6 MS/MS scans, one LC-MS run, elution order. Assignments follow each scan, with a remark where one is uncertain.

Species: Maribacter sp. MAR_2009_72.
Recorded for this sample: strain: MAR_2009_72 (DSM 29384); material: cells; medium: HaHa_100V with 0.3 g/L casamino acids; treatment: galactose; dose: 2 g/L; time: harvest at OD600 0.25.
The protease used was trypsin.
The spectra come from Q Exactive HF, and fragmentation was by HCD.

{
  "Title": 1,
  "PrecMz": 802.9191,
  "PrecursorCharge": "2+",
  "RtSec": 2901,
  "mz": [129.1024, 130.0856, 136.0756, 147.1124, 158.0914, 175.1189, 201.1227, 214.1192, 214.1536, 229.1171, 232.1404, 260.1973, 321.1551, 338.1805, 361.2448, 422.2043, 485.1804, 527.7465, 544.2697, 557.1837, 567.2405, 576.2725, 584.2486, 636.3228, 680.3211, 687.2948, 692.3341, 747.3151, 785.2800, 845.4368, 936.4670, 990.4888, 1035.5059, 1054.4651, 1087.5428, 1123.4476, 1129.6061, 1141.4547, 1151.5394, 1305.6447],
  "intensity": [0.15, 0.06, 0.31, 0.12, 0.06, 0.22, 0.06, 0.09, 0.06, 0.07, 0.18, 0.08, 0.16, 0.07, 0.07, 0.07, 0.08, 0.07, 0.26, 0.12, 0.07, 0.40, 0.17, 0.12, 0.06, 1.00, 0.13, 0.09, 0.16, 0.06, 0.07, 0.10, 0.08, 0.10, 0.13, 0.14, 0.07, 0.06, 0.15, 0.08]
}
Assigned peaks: 147.1124 = y(1) +K, 567.2405 = y(5), 680.3211 = y(6) +I, 1035.5059 = y(9) +VQQ, 129.1024 = y(1)-H2O, 130.0856 = y(1)-NH3, 214.1536 = a(2)
Likeliest peptide: QLQSLVQQIGSM[Oxidation]EK
Match probability: 80%

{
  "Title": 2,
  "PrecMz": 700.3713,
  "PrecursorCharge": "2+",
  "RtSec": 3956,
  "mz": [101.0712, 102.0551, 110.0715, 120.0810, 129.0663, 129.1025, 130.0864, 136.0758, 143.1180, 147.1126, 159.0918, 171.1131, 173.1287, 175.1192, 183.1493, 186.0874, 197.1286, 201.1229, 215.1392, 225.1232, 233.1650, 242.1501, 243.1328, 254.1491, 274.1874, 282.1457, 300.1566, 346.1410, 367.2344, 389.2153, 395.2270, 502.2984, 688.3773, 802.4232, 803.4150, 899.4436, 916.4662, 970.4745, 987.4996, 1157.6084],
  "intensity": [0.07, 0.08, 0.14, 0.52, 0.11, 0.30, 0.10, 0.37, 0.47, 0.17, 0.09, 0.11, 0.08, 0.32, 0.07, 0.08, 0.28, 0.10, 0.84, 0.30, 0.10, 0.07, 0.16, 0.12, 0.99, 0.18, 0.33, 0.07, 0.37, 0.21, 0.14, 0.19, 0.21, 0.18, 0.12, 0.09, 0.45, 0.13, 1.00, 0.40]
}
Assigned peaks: 175.1192 = y(1) +R, 274.1874 = y(2) +V, 389.2153 = y(3) +D, 502.2984 = y(4) +L, 688.3773 = y(5) +W, 802.4232 = y(6) +N, 916.4662 = y(7) +N, 987.4996 = y(8) +A, 1157.6084 = y(10) +GI, 243.1328 = b(2) +EI, 300.1566 = b(3) +G, 899.4436 = y(7)-NH3, 970.4745 = y(8)-NH3, 225.1232 = b(2)-H2O, 282.1457 = b(3)-H2O, 395.2270 = b(4)-H2O, 102.0551 = a(1), 215.1392 = a(2), 143.1180 = int(IG-CO), 171.1131 = int(IG), 186.0874 = int(AN), 242.1501 = int(GIA), 159.0918 = imm. W
Likeliest peptide: EIGIANNWLDVR
Match probability: 99%
Molecular formula: C62H98N18O19
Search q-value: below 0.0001

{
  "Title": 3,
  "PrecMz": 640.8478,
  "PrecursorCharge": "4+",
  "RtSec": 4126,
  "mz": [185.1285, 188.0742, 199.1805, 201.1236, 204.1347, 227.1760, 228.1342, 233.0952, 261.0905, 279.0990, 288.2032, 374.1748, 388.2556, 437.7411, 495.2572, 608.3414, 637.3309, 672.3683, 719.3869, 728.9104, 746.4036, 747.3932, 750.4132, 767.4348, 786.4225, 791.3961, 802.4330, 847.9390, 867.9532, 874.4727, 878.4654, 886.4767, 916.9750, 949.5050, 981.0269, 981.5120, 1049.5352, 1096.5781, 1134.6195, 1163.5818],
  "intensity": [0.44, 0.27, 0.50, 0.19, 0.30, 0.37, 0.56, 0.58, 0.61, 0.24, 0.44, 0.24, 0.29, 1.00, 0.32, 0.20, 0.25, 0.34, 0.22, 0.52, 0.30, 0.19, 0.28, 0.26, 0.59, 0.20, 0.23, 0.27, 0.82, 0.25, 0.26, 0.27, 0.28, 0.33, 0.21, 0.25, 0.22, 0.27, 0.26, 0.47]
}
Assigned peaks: 802.4330 = y(7), 1134.6195 = y(10) +GFK, 916.9750 = y(16)++, 981.0269 = y(17)++ +K, 767.4348 = y(20)+++ +LIL, 261.0905 = b(2) +ME, 374.1748 = b(3) +L, 672.3683 = y(12)-H2O++, 786.4225 = y(14)-NH3++, 233.0952 = a(2)
Likeliest peptide: MELILKEDVQNLGFKDDIVNVK
Match probability: 90%
Molecular formula: C114H190N28O36S
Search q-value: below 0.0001

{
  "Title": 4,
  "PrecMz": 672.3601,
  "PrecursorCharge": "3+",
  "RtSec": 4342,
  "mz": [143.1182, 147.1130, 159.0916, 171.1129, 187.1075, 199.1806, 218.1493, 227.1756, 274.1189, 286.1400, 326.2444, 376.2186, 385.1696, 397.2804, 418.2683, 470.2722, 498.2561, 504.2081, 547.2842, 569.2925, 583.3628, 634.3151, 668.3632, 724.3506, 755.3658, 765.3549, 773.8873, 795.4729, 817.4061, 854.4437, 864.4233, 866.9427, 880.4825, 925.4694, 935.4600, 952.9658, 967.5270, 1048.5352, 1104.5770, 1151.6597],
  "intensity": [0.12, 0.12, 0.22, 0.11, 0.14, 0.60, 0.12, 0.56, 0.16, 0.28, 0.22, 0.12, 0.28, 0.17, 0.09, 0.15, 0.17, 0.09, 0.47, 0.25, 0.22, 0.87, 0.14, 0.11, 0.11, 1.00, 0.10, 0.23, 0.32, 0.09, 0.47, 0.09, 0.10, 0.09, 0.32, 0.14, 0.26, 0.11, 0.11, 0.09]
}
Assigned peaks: 147.1130 = y(1) +K, 218.1493 = y(2) +A, 376.2186 = y(4) +SA, 547.2842 = y(6) +GN, 634.3151 = y(7) +S, 765.3549 = y(8) +M, 864.4233 = y(9) +V, 935.4600 = y(10) +A, 1048.5352 = y(11) +L, 227.1756 = b(2) +LI, 326.2444 = b(3) +V, 397.2804 = b(4) +A, 583.3628 = b(5) +W, 967.5270 = b(9), 1151.6597 = b(11) +LA, 199.1806 = a(2), 143.1182 = int(VA-CO), 171.1129 = int(VA), 385.1696 = int(PSAE), 470.2722 = int(IVAW), 498.2561 = int(PSAEL), 569.2925 = int(PSAELA), 159.0916 = imm. W
Likeliest peptide: LIVAWPSAELAVMSGNSAAK
Match probability: 99%
Molecular formula: C90H147N23O27S
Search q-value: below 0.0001

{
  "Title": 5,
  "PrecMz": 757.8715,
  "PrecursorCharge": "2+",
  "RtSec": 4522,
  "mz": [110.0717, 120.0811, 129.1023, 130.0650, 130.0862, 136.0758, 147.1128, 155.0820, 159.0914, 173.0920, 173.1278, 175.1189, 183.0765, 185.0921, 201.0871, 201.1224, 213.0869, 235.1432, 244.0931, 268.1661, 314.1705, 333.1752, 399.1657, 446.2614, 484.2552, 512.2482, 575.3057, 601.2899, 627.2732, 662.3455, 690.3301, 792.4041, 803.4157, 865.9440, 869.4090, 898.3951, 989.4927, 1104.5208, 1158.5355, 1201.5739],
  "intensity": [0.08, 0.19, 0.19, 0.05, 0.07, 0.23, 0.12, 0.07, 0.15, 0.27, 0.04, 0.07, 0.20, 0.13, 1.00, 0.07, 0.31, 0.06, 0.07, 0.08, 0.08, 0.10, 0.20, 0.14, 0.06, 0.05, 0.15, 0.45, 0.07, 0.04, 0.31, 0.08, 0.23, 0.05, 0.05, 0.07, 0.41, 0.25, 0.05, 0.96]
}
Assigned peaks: 147.1128 = y(1) +K, 333.1752 = y(3) +GE, 446.2614 = y(4) +L, 575.3057 = y(5) +E, 690.3301 = y(6) +D, 803.4157 = y(7) +I, 989.4927 = y(8) +W, 1104.5208 = y(9) +D, 1201.5739 = y(10) +P, 601.2899 = y(10)++, 201.0871 = b(2) +EA, 314.1705 = b(3) +I, 129.1023 = y(1)-H2O, 130.0862 = y(1)-NH3, 183.0765 = b(2)-H2O, 173.0920 = a(2), 185.0921 = int(PD-CO), 213.0869 = int(PD), 399.1657 = int(PDW), 512.2482 = int(IPDW), 627.2732 = int(PDWID), 159.0914 = imm. W
Likeliest peptide: EAIPDWIDELGEK
Match probability: 99%
Molecular formula: C68H103N15O24
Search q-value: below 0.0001

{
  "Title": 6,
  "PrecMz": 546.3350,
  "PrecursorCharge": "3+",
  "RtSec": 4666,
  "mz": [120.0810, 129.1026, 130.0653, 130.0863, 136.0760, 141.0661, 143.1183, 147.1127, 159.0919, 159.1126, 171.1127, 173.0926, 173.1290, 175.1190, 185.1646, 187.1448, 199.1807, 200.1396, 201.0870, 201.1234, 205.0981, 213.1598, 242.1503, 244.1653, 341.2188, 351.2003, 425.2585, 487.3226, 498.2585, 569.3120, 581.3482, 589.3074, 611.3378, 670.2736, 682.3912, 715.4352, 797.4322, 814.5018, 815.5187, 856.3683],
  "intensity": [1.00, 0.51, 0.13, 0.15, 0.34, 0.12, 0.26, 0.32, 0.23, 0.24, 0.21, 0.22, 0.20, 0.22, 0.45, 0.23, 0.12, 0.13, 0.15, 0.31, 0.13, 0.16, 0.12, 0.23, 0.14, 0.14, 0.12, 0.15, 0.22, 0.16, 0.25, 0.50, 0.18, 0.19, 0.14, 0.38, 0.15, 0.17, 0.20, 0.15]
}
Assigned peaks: 147.1127 = y(1) +K, 487.3226 = y(5), 244.1653 = y(5)++, 715.4352 = y(7) +DI, 814.5018 = y(8) +V, 213.1598 = b(2) +VL, 129.1026 = y(1)-H2O, 130.0863 = y(1)-NH3, 185.1646 = a(2), 242.1503 = int(IAG), 341.2188 = int(AGLV), 498.2585 = int(PATVE), 611.3378 = int(PATVEI)
Likeliest peptide: VLPATVEIVDIAGLVK
Match probability: 90%
Molecular formula: C76H133N17O22
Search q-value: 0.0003